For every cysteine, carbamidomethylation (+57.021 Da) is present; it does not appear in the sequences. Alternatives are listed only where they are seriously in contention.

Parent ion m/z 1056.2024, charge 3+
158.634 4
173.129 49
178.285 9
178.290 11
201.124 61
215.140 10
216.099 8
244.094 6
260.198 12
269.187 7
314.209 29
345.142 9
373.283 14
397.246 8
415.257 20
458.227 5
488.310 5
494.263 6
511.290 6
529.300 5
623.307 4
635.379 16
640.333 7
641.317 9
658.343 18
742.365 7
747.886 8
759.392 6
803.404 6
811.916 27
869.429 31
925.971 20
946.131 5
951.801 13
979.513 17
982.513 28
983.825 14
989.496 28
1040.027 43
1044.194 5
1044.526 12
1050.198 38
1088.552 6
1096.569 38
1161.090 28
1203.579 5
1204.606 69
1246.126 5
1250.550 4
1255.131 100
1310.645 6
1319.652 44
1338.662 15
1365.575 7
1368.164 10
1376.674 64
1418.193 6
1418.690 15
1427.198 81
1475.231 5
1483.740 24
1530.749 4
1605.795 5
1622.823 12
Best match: SLLTNETSELDLLDQRPFDQTDFDILK - 99%
Mods: none
Elemental formula: C139H220N34O50
Monoisotopic mass: 3165.5718 Da
Mass error: +4.3 ppm
Explained intensity: 92%
Cleavages seen: 20 of 26
Precursor neutral mass: 3165.585 Da
Fragment matches: {"173.129": "a2", "201.124": "b2", "215.140": "internal LT", "216.099": "internal TN", "244.094": "internal NE", "260.198": "y2", "314.209": "b3", "345.142": "internal TNE", "373.283": "y3", "397.246": "b4-H2O", "415.257": "b4", "458.227": "internal LTNE", "488.310": "y4", "511.290": "b5-H2O", "529.300": "b5", "635.379": "y5", "640.333": "b6-H2O", "641.317": "b6-NH3", "658.343": "b6", "742.365": "b7-NH3", "747.886": "y12 2+", "759.392": "b7", "803.404": "y13-NH3 2+", "811.916": "y13 2+", "869.429": "y14 2+", "925.971": "y15 2+", "951.801": "y24 3+", "979.513": "y8", "982.513": "y16 2+", "989.496": "y25 3+", "1040.027": "y17 2+", "1050.198": "precursor-H2O 3+", "1088.552": "b10", "1096.569": "y18 2+", "1161.090": "y19 2+", "1203.579": "b11", "1204.606": "y20 2+", "1246.126": "y21-H2O 2+", "1255.131": "y21 2+", "1310.645": "y22-H2O 2+", "1319.652": "y22 2+", "1338.662": "y11", "1368.164": "y23-NH3 2+", "1376.674": "y23 2+", "1418.193": "y24-H2O 2+", "1418.690": "y24-NH3 2+", "1427.198": "y24 2+", "1475.231": "y25-NH3 2+", "1483.740": "y25 2+", "1605.795": "y13-NH3", "1622.823": "y13"}

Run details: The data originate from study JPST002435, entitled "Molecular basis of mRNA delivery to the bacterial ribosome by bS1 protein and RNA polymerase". Biological source: Escherichia coli. The sample: fraction: peptide SEC fraction 7. Proteins were proteolysed with trypsin. Which instrument and fragmentation? Orbitrap Fusion Lumos and HCD.